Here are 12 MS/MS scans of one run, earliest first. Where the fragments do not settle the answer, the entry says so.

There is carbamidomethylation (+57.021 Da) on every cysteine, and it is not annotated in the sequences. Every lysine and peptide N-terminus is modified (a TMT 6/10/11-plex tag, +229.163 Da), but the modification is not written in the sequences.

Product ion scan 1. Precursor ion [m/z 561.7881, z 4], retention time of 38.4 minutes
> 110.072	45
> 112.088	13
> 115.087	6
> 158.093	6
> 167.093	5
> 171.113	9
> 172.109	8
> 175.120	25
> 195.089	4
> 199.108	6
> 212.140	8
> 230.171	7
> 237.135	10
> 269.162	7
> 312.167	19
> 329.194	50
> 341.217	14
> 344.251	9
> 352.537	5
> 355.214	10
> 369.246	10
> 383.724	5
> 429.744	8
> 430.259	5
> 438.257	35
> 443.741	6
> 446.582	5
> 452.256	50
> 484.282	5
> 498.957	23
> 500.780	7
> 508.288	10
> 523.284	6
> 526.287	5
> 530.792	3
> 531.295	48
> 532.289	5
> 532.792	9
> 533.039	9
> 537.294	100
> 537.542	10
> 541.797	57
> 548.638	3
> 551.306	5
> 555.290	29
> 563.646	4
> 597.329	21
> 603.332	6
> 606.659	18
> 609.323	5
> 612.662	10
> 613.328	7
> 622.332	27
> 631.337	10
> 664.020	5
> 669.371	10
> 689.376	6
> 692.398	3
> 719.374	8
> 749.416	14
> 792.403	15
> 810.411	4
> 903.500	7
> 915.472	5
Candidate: RPPEGHPTPRPAS(+79.97)PEPGR
Chance of being right: 80%
Also possible: RPPEGHPT(+79.97)PRPASPEPGR, probability 20%
Positional isomers that this scan does not fully resolve.
Protein: Caskin-1 (Caskin1, Q6P9K8)
Peak labels under the best match:
ion	m/z
y1+	175.120
y3+	329.194
y5+	555.290
b4++	355.214
b5++	383.724
b6+	903.500
b6++	452.256
b7++	500.780
b8++	551.306
b12+++	508.288
y1-NH3+	158.093
y3-NH3+	312.167
y8-H3PO4+	792.403
y10-H3PO4++	523.284
y12-H3PO4++	622.332
y14-H3PO4++	719.374
b4-NH3+	692.398
b5-NH3+	749.416
b6-NH3++	443.741
b10-NH3++	669.371
prec-H3PO4++++	537.294
int GH-CO	167.093
int PT-CO	171.113
int GH	195.089
int PT	199.108
H immonium	110.072
R-NH3 immonium	112.088
intact tag	230.171
prec-H3PO4++++ M+1	537.542

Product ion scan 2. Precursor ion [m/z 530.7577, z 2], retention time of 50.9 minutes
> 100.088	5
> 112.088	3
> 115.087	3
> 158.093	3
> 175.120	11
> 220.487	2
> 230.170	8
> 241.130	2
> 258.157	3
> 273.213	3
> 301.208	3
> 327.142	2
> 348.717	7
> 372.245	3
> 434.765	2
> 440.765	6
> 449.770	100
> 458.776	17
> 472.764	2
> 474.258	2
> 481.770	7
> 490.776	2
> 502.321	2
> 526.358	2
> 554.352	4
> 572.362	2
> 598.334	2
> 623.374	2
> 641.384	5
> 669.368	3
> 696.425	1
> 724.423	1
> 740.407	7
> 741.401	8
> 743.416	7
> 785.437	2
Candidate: AASLS(+79.97)M(+15.99)R
Chance of being right: 75%
Also possible: AAS(+79.97)LSM(+15.99)R, probability 20%
Positional isomers that this scan does not fully resolve.
Protein: BCL2/adenovirus E1B 19 kDa protein-interacting protein 3-like (Bnip3l, Q9Z2F7)
Peak labels under the best match:
ion	m/z
y1+	175.120
b1+	301.208
b2+	372.245
b4+	572.362
y1-NH3+	158.093
y2-CH4SO+	258.157
b4-H2O+	554.352
b5-H3PO4+	641.384
a1+	273.213
prec-H3PO4++	481.770
R-NH3 immonium	112.088
intact tag	230.170

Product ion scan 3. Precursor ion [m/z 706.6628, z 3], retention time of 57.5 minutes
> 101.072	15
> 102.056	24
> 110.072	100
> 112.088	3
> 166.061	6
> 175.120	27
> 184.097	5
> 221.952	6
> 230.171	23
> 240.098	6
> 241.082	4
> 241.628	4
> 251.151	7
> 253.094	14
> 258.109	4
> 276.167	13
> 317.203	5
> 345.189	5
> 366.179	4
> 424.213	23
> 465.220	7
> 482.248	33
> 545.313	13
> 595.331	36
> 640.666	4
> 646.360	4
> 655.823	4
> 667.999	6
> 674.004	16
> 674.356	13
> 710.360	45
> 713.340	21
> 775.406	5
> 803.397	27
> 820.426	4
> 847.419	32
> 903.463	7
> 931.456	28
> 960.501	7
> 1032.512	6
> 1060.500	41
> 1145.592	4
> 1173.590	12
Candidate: HDLHYHFT(+79.97)ARY(+79.97)IR
Chance of being right: 50%
Also possible: HDLHY(+79.97)HFT(+79.97)ARYIR, probability 25%; HDLHY(+79.97)HFTARY(+79.97)IR, probability 15%
Positional isomers that this scan does not fully resolve.
Protein: Contactin-associated protein 1 (Cntnap1, O54991)
Peak labels under the best match:
ion	m/z
b2+	482.248
b2++	241.628
b3+	595.331
b6+	1032.512
H immonium	110.072

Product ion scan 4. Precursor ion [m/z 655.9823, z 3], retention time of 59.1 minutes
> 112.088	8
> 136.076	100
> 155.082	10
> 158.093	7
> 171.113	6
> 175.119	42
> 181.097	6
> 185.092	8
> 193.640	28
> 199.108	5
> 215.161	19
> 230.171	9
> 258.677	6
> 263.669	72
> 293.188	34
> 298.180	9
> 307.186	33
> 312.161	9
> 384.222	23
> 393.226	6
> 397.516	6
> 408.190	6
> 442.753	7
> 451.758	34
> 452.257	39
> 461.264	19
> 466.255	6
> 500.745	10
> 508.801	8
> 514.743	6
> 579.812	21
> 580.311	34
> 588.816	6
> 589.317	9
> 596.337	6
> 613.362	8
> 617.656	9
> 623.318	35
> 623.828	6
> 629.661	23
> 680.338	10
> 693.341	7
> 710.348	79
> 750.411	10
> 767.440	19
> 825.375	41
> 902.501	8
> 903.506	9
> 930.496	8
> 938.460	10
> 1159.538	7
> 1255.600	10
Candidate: RAS(+79.97)SPGYIDSPTYSR
Chance of being right: 85%
Also possible: RASS(+79.97)PGYIDSPTYSR, probability 15%
Positional isomers that this scan does not fully resolve.
Bonds covered: 7 of 14
Protein: Actin-binding LIM protein 3 (Ablim3, Q69ZX8)
Peak labels under the best match:
ion	m/z
y1+	175.119
y5+	623.318
y5++	312.161
y6+	710.348
y7+	825.375
y8+	938.460
y11+	1255.600
b1++	193.640
b7++	514.743
y1-NH3+	158.093
y3-NH3+	408.190
b3-H3PO4++	263.669
b4-H3PO4+	613.362
b4-H3PO4++	307.186
b6-H3PO4+	767.440
b6-H3PO4++	384.222
b7-H3PO4+	930.496
b9-H3PO4++	579.812
int PG	155.082
int PT-CO	171.113
int PT-H2O	181.097
int SP	185.092
int PT	199.108
R-NH3 immonium	112.088
Y immonium	136.076
intact tag	230.171

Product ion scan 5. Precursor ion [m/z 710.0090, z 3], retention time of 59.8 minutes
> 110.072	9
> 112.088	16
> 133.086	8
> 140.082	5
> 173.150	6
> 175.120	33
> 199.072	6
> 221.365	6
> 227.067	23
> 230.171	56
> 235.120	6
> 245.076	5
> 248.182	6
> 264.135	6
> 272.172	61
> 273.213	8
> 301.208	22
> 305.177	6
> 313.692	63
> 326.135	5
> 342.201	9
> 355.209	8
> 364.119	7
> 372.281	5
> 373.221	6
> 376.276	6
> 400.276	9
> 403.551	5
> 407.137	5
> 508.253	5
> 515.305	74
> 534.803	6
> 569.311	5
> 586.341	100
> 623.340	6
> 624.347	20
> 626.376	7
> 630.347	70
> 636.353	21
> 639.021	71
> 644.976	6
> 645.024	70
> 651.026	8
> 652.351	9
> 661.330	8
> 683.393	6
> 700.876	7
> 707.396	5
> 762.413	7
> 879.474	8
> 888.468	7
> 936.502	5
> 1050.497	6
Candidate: AVDAPPSSVTS(+79.97)T(+79.97)PRTPR
Chance of being right: 30%
Also possible: AVDAPPSS(+79.97)VTST(+79.97)PRTPR, probability 25%; AVDAPPS(+79.97)SVTST(+79.97)PRTPR, probability 20%; AVDAPPSSVT(+79.97)ST(+79.97)PRTPR, probability 15%
Positional isomers that this scan does not fully resolve.
Protein: CAP-Gly domain-containing linker protein 3 (Clip3, B9EHT4)
Peak labels under the best match:
ion	m/z
y1+	175.120
y2+	272.172
y3+	373.221
y5+	626.376
y5++	313.692
b1+	301.208
b2+	400.276
b3+	515.305
b4+	586.341
b5+	683.393
y3-H2O+	355.209
y5-NH3++	305.177
b8-H2O+	936.502
a1+	273.213
a2+	372.281
R-NH3 immonium	112.088
intact tag	230.171

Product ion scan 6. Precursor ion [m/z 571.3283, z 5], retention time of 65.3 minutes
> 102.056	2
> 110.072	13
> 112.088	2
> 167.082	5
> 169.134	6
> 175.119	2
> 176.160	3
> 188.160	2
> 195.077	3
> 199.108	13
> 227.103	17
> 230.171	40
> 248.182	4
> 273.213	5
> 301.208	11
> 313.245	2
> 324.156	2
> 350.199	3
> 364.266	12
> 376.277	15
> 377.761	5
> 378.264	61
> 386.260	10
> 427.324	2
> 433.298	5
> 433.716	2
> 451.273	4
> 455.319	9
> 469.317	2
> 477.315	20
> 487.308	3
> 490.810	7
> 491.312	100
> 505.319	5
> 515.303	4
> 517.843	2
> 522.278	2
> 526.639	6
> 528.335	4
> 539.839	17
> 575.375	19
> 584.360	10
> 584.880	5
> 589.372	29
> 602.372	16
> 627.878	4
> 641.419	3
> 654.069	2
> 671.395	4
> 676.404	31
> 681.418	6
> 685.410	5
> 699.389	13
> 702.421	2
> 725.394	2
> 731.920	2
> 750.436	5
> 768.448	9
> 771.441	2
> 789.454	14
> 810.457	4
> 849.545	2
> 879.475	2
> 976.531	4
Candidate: APKPEPVPEPKEPS(+79.97)PEK
Chance of being right: 99%
Also possible: none
Bonds covered: 10 of 16
Protein: Serine/arginine repetitive matrix protein 1 (Srrm1, Q52KI8)
Peak labels:
ion	m/z
y1+	376.277
y2+	505.319
y3+	602.372
y5++	433.716
y8++	725.394
b1+	301.208
b3++	378.264
b5++	491.312
b6++	539.839
b7++	589.372
b9++	702.421
y2-H2O+	487.308
y3-H2O+	584.360
y4-H3PO4+	671.395
y5-H3PO4+	768.448
y7-H3PO4++	627.878
y8-H3PO4++	676.404
y10-H3PO4++	789.454
a1+	273.213
int PE-CO	199.108
int PE	227.103
int PEP	324.156
int PK-CO	427.324
int PK	455.319
int PKPE	681.418
int PEPKE	810.457
E immonium	102.056
intact tag	230.171

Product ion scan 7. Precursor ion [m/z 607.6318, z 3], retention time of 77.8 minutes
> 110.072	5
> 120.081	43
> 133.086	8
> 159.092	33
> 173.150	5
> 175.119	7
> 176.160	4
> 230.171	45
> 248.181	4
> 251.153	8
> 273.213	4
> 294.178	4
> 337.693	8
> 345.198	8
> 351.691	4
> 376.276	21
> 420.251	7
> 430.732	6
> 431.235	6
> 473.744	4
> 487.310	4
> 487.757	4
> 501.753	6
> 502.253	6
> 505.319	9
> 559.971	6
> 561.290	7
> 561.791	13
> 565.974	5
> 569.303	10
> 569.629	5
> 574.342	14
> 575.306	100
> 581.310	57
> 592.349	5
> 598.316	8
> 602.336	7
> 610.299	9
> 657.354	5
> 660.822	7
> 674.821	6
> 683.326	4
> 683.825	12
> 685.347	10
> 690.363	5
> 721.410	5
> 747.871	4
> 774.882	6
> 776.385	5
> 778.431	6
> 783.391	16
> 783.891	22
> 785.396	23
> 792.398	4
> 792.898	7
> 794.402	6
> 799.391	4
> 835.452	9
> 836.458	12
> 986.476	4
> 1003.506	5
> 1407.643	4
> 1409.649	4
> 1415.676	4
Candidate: DRNSWGGFS(+79.97)EK
Chance of being right: 99%
Also possible: none
Bonds covered: 6 of 10
Protein: Atlastin-1 (Atl1, Q8BH66)
Peak labels:
ion	m/z
y1+	376.276
y2+	505.319
b1+	345.198
b2++	251.153
b4++	351.691
b7++	501.753
y2-H2O+	487.310
y3-H3PO4+	574.342
y4-H3PO4+	721.410
y5-H3PO4+	778.431
y6-H3PO4+	835.452
b3-NH3+	598.316
b4-NH3+	685.347
F immonium	120.081
W immonium	159.092
intact tag	230.171
b7++ M+1	502.253

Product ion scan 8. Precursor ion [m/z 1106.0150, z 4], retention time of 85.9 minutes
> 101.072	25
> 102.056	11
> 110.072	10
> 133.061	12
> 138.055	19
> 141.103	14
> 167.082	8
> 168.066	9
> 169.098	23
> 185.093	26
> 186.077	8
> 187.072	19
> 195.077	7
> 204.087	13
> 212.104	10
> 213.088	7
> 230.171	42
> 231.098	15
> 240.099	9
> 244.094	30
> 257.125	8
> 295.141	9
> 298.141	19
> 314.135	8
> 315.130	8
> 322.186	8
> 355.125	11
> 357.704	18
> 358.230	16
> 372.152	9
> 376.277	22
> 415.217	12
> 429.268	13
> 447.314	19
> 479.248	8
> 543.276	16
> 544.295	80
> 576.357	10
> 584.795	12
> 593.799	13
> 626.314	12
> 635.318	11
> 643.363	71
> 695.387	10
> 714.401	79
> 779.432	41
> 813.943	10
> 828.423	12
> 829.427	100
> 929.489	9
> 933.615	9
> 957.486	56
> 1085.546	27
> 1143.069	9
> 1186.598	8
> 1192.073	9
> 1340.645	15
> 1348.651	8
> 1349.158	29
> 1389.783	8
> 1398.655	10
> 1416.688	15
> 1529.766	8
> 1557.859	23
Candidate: QADVADQQTTELPAENGETENQS(+79.97)PAS(+79.97)EEEKEAK
Chance of being right: 85%
Also possible: QADVADQQTTELPAENGET(+79.97)ENQSPAS(+79.97)EEEKEAK, probability 10%
Positional isomers that this scan does not fully resolve.
Bonds covered: 16 of 32
Protein: Non-histone chromosomal protein HMG-14 (Hmgn1, P18608)
Peak labels under the best match:
ion	m/z
y1+	376.277
y2+	447.314
y3+	576.357
y4+	933.615
y10++	828.423
b1+	358.230
b2+	429.268
b3+	544.295
b4+	643.363
b5+	714.401
b6+	829.427
b7+	957.486
b8+	1085.546
b9+	1186.598
b11+	1416.688
b12+	1529.766
y8-H3PO4++	695.387
y10-H3PO4+	1557.859
y10-H3PO4++	779.432
a7+	929.489
int PA-CO	141.103
int PA	169.098
int AD	187.072
int TE-H2O	213.088
int TE	231.098
int DQ	244.094
int QQ	257.125
int PAE	298.141
int ADQ	315.130
int DQQ	372.152
Q immonium	101.072
E immonium	102.056
intact tag	230.171

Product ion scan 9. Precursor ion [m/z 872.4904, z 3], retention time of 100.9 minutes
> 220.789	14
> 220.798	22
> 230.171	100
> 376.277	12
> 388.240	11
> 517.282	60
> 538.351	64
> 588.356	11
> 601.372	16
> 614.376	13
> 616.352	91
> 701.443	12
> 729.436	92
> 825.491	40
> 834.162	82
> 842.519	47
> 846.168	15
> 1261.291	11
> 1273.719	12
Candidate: GTEVIIITTDTS(+79.97)PSGTKK
Chance of being right: 45%
Also possible: GTEVIIIT(+79.97)TDTSPSGTKK, probability 20%; GTEVIIITTDT(+79.97)SPSGTKK, probability 10%; GTEVIIITT(+79.97)DTSPSGTKK, probability 10%
Positional isomers that this scan does not fully resolve.
Protein: Ankyrin repeat domain 34A (Ankrd34a, B2RW11)
Peak labels under the best match:
ion	m/z
y1+	376.277
y6++	538.351
b2+	388.240
b3+	517.282
b4+	616.352
b5+	729.436
b6+	842.519
a4+	588.356
a5+	701.443
intact tag	230.171

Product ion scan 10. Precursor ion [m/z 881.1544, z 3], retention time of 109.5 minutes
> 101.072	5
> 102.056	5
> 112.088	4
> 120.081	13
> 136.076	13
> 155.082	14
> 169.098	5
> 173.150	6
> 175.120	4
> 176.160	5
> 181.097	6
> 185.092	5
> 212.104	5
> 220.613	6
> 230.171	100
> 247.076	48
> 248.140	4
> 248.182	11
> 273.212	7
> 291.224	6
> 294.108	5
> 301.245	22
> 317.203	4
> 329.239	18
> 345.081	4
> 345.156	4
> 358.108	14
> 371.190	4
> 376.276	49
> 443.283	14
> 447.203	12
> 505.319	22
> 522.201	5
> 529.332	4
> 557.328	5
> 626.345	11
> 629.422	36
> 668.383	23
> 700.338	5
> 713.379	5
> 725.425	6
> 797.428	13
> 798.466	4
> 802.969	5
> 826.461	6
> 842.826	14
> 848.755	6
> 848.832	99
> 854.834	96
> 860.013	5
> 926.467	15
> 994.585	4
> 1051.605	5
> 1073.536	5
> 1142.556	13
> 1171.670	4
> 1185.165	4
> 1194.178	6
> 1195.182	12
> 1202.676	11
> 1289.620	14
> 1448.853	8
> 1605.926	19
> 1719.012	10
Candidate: VNNS(+79.97)SLIGVGYTQTLRPGVK
Chance of being right: 60%
Also possible: VNNSS(+79.97)LIGVGYTQTLRPGVK, probability 40%
Positional isomers that this scan does not fully resolve.
Protein: Non-selective voltage-gated ion channel VDAC2 (Vdac2, Q60930)
Peak labels under the best match:
ion	m/z
y1+	376.276
y4+	629.422
y11+	1448.853
y13++	802.969
b1+	329.239
b2+	443.283
b3+	557.328
b4-H3PO4+	626.345
b5-H3PO4+	713.379
b6-H3PO4+	826.461
a1+	301.245
a3+	529.332
Q immonium	101.072
R-NH3 immonium	112.088
Y immonium	136.076
intact tag	230.171

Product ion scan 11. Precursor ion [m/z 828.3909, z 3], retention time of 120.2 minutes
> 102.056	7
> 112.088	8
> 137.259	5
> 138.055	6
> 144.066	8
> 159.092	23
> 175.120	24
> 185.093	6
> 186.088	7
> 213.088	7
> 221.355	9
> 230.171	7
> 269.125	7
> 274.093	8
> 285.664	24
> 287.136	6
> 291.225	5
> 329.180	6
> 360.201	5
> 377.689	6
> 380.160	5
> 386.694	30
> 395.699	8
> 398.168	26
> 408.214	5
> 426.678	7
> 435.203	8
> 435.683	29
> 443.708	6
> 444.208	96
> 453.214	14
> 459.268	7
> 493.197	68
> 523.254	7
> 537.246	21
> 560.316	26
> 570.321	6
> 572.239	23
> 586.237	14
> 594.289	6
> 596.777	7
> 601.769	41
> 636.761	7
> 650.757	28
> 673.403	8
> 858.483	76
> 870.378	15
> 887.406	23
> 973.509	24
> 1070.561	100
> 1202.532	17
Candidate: RDS(+79.97)SDDWEIPDGQITVGQR
Chance of being right: 95%
Also possible: none
Bonds covered: 12 of 18
Protein: Serine/threonine-protein kinase B-raf (Braf, P28028)
Peak labels:
ion	m/z
y1+	175.120
y3+	360.201
y4+	459.268
y5+	560.316
y6+	673.403
y8+	858.483
y9+	973.509
y10+	1070.561
b5++	435.683
b6++	493.197
b7++	586.237
b8++	650.757
b3-H3PO4+	570.321
b3-H3PO4++	285.664
b4-H3PO4++	329.180
b5-H3PO4++	386.694
b5-H2O++	426.678
b6-H3PO4+	887.406
b6-H3PO4++	444.208
b7-H3PO4++	537.246
b8-H3PO4+	1202.532
b8-H3PO4++	601.769
int PD-CO	185.093
int GQ	186.088
int PD	213.088
int PDGQ	398.168
E immonium	102.056
R-NH3 immonium	112.088
W immonium	159.092
intact tag	230.171

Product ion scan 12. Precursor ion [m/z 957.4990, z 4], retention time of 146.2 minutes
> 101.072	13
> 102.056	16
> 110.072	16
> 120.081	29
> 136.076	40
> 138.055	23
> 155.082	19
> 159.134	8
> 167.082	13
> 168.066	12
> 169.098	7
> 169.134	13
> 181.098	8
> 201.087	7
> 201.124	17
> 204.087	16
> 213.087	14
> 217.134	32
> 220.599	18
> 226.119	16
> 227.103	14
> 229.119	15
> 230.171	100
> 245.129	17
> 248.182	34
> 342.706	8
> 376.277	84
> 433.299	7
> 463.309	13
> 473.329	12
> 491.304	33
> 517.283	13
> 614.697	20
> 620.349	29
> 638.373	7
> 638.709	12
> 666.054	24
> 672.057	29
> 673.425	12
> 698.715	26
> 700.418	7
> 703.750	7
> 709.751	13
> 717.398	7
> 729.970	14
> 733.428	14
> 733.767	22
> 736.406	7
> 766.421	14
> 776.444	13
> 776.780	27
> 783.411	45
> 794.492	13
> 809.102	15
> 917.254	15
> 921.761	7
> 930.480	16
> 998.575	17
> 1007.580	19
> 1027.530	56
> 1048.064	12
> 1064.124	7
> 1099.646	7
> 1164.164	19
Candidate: TADKNKLEGAGS(+79.97)ATIAEVEM(+15.99)PFYEDK
Chance of being right: 65%
Also possible: TADKNKLEGAGSAT(+79.97)IAEVEM(+15.99)PFYEDK, probability 30%
Positional isomers that this scan does not fully resolve.
Protein: Microtubule-associated protein 2 (Map2, P20357)
Peak labels under the best match:
ion	m/z
y1+	376.277
y2+	491.304
y3+	620.349
y4+	783.411
y5+	930.480
y6+	1027.530
b3+	517.283
b6++	673.425
b7++	729.970
b8++	794.492
b17+++	809.102
b14-H3PO4++	1007.580
b14-NH3++	1048.064
b15-H3PO4++	1064.124
b16-H3PO4++	1099.646
b17-H3PO4++	1164.164
E immonium	102.056
F immonium	120.081
Y immonium	136.076
intact tag	230.171

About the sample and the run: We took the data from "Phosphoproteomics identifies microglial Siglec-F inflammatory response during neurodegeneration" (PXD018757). Biological source: Mus musculus. Phosphoproteomics of mouse models of neurodegeneration (CK-p25, 5XFAD, Tau P301S) in hippocampus and cortex, compared with wild-type or control mice. TMT-multiplexed peptides were enriched for phosphotyrosine, MAPK/CDK substrate motifs or global phosphopeptides. Urea lysis, trypsin digestion, TMT 6/10-plex labelling, pTyr IP plus IMAC, pSer/pThr motif IP, high-pH fractionation, Fe-NTA; nanoLC-MS/MS on Q Exactive Plus/HF-X Orbitrap, HCD. Conditions of this sample: method: TMT labelled, phosphopeptide enrichment, LC-MS/MS. The peptides come from proteins digested with trypsin. The technique used to fragment the peptides was HCD.